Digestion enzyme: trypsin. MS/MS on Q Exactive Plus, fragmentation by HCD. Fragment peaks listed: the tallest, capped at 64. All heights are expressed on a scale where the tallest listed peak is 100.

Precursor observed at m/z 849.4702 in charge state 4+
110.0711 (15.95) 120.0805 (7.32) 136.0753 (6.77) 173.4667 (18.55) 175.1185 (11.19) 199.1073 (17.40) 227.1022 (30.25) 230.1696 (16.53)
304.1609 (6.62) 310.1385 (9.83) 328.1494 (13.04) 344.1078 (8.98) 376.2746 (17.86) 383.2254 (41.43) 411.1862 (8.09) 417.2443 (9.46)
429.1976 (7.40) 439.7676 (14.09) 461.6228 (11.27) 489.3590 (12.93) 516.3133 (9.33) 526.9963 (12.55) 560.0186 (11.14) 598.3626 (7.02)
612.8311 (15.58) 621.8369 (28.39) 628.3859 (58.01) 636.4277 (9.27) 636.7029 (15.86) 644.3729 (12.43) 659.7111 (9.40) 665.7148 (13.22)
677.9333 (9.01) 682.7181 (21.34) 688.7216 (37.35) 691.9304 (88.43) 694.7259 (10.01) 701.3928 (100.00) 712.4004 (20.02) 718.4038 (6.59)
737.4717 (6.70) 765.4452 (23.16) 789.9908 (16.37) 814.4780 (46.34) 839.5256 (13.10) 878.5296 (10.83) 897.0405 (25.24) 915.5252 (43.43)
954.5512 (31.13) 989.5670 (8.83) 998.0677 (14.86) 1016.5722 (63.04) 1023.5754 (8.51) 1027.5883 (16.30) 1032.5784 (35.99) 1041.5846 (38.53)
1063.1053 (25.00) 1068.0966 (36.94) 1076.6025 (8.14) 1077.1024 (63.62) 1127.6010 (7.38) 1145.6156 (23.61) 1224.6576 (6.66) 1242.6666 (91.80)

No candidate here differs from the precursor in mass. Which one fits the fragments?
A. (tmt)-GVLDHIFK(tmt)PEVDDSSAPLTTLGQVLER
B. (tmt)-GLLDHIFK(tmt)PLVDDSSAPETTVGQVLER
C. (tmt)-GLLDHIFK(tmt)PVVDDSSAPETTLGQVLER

Choose C, (tmt)-GLLDHIFK(tmt)PVVDDSSAPETTLGQVLER. Matched b and y ions per candidate: 9 for A, 13 for B and 33 for C.

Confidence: near certain
Labelled peaks: 175.12 = y1, 304.16 = y2, 417.24 = y3, 516.31 = y4, 644.37 = y5, 701.39 = y6, 814.48 = y7, 915.53 = y8, 1016.57 = y9, 1145.62 = y10, 1242.67 = y11, 621.84 = y11++, 628.39 = b4, 765.45 = b5, 383.23 = b5++, 878.53 = b6, 439.77 = b6++, 691.93 = b8++, 461.62 = b8+++, 789.99 = b10++, 527.00 = b10+++, 839.53 = b11++, 560.02 = b11+++, 897.04 = b12++, 598.36 = b12+++, 954.55 = b13++, 636.70 = b13+++, 998.07 = b14++, 665.71 = b14+++, 1041.58 = b15++, 694.73 = b15+++, 1077.10 = b16++, 718.40 = b16+++, 1127.60 = y10-H2O, 1224.66 = y11-H2O, 612.83 = y11-H2O++, 1032.58 = b15-H2O++, 1068.10 = b16-H2O++, 199.11 = int PE-CO, 227.10 = int PE, 310.14 = int PET-H2O, 328.15 = int PET, 429.20 = int VVDD, 110.07 = imm. H, 120.08 = imm. F, 230.17 = intact tag